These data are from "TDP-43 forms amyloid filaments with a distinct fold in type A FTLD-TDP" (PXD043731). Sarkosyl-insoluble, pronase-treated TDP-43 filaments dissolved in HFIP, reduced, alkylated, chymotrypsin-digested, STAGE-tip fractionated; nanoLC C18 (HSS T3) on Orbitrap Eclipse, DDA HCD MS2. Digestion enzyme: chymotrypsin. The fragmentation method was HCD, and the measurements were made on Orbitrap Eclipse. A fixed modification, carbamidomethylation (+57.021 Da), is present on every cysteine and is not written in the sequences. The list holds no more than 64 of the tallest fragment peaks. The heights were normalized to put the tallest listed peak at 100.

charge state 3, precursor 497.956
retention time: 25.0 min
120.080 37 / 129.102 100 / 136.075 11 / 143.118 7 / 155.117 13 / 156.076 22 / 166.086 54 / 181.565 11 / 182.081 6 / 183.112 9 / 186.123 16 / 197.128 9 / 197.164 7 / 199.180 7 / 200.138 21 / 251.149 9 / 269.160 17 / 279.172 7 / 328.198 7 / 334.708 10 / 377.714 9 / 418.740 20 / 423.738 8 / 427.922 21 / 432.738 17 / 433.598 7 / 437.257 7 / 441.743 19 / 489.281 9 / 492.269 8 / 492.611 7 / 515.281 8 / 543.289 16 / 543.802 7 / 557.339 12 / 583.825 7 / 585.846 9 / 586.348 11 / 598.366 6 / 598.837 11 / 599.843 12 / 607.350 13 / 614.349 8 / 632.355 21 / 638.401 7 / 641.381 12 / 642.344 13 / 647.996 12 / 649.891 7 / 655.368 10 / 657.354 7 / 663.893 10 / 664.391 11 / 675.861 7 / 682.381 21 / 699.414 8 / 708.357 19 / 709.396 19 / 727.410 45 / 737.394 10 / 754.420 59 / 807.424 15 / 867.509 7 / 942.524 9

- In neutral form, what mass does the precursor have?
  The neutral mass is 1490.846 Da, from (m/z − 1.00728) × 3.

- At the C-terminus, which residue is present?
  F (phenylalanine).

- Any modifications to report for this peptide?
  No.

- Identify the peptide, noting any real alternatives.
  KAGKATKVGKDELF
Confidence: secure

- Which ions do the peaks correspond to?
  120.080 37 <b3-H2O++> / 129.102 100 <unknown> / 136.075 11 <unknown> / 143.118 7 <unknown> / 155.117 13 <unknown> / 156.076 22 <unknown> / 166.086 54 <y1> / 181.565 11 <unknown> / 182.081 6 <unknown> / 183.112 9 <b2-NH3> / 186.123 16 <unknown> / 197.128 9 <unknown> / 197.164 7 <unknown> / 199.180 7 <unknown> / 200.138 21 <b2> / 251.149 9 <unknown> / 269.160 17 <unknown> / 279.172 7 <y2> / 328.198 7 <internal AGKA> / 334.708 10 <b7-NH3++> / 377.714 9 <unknown> / 418.740 20 <unknown> / 423.738 8 <unknown> / 427.922 21 <unknown> / 432.738 17 <unknown> / 433.598 7 <unknown> / 437.257 7 <unknown> / 441.743 19 <unknown> / 489.281 9 <unknown> / 492.269 8 <unknown> / 492.611 7 <unknown> / 515.281 8 <unknown> / 543.289 16 <unknown> / 543.802 7 <unknown> / 557.339 12 <b6> / 583.825 7 <unknown> / 585.846 9 <unknown> / 586.348 11 <unknown> / 598.366 6 <unknown> / 598.837 11 <b12-NH3++> / 599.843 12 <unknown> / 607.350 13 <b12++> / 614.349 8 <unknown> / 632.355 21 <unknown> / 638.401 7 <unknown> / 641.381 12 <unknown> / 642.344 13 <unknown> / 647.996 12 <unknown> / 649.891 7 <unknown> / 655.368 10 <b13-NH3++> / 657.354 7 <unknown> / 663.893 10 <b13++> / 664.391 11 <b13++ isotope> / 675.861 7 <unknown> / 682.381 21 <y13++> / 699.414 8 <unknown> / 708.357 19 <y6> / 709.396 19 <unknown> / 727.410 45 <unknown> / 737.394 10 <unknown> / 754.420 59 <unknown> / 807.424 15 <y7> / 867.509 7 <unknown> / 942.524 9 <unknown>

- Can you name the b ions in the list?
  b2, b6, b12 and b13.

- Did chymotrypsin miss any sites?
  1 missed, following L13.

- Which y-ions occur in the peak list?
  y1, y2, y6, y7 and y13.